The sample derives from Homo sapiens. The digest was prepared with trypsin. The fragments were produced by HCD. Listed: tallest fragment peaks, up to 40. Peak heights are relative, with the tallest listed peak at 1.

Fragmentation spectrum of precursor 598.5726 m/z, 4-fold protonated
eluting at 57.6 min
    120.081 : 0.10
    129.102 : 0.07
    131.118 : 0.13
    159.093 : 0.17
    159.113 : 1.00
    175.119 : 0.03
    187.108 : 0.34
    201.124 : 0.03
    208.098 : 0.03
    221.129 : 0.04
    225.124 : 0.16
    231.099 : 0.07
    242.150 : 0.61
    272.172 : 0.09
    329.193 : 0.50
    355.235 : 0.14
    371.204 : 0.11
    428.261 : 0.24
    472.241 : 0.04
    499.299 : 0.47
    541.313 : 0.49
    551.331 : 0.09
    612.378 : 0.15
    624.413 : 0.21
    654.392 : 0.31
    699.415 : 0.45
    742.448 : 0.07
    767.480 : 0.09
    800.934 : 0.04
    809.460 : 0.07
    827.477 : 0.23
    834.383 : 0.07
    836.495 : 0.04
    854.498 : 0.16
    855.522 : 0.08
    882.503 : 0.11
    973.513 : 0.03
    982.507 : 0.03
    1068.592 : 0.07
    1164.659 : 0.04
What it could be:
1. SVLQNTFPHANIWDILGIHSK selected as M+1, highly likely, 90%
Formula: C110H168N30O30
Protein: UDP-glucose:glycoprotein glucosyltransferase 2 (UGGT2, Q9NYU1)
Protein's organism: Homo sapiens
Neutral mass: 2390.261 Da (M+1 peak)
Explained peaks:
120.081: immonium F
129.102: y_1-H2O
159.093: immonium W
159.113: a_2
187.108: b_2
242.150: int(LQ)
371.204: y_3
541.313: y_5
654.392: y_6
767.480: y_7
800.934: y_14 2+
882.503: y_8
973.513: y_17-NH3 2+
1068.592: y_9
1164.659: y_10-NH3